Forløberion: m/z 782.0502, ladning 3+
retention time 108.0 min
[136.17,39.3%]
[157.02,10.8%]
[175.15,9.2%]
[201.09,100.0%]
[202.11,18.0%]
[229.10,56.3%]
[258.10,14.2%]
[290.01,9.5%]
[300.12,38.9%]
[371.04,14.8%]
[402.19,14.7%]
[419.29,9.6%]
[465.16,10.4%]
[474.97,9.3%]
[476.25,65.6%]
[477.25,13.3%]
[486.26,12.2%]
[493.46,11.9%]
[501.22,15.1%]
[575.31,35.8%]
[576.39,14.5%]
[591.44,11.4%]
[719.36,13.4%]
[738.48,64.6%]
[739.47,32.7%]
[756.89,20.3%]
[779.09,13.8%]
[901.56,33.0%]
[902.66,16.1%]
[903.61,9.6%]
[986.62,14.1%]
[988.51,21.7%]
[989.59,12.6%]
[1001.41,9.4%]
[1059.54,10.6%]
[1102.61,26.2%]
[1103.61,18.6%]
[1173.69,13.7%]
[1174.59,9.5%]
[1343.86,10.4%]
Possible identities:
  DIAADLC[Carbamidomethyl]EIGLANSYYVGLMR, probability 99%
Chemical formula: C102H162N26O33S2
Calculated mass: 2343.1239 Da
Mass error: +2.1 ppm
Matched intensity: 81%
Bonds covered: 14 of 20
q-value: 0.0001
Observed mass: 2343.129 Da
Order taken from the database: D1-I2, L6-I9, G10-L11, L19-M20
Peaks accounted for:
[136.17,39.3%] (immonium Y)
[157.02,10.8%] (y1-H2O)
[175.15,9.2%] (y1)
[201.09,100.0%] (a2)
[202.11,18.0%] (none)
[229.10,56.3%] (b2)
[258.10,14.2%] (none)
[290.01,9.5%] (none)
[300.12,38.9%] (b3)
[371.04,14.8%] (b4)
[402.19,14.7%] (y3-NH3)
[419.29,9.6%] (y3)
[465.16,10.4%] (none)
[474.97,9.3%] (none)
[476.25,65.6%] (y4)
[477.25,13.3%] (y4 isotope)
[486.26,12.2%] (b5)
[493.46,11.9%] (none)
[501.22,15.1%] (b9²⁺)
[575.31,35.8%] (y5)
[576.39,14.5%] (y5 isotope)
[591.44,11.4%] (none)
[719.36,13.4%] (none)
[738.48,64.6%] (y6)
[739.47,32.7%] (y6 isotope)
[756.89,20.3%] (none)
[779.09,13.8%] (none)
[901.56,33.0%] (y7)
[902.66,16.1%] (y7 isotope)
[903.61,9.6%] (none)
[986.62,14.1%] (none)
[988.51,21.7%] (y8)
[989.59,12.6%] (y8 isotope)
[1001.41,9.4%] (b9)
[1059.54,10.6%] (none)
[1102.61,26.2%] (y9)
[1103.61,18.6%] (y9 isotope)
[1173.69,13.7%] (y10)
[1174.59,9.5%] (y10 isotope)
[1343.86,10.4%] (y12)

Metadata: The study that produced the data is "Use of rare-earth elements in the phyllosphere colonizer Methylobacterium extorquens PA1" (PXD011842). Species sampled: Methylorubrum extorquens PA1. The sample: strain: PA1; material: bacterial cells. Enzyme: trypsin. Mass spectrometer: Orbitrap Fusion. Fragmentation method: HCD. MS2 resolution: low (0.5 m/z tolerance).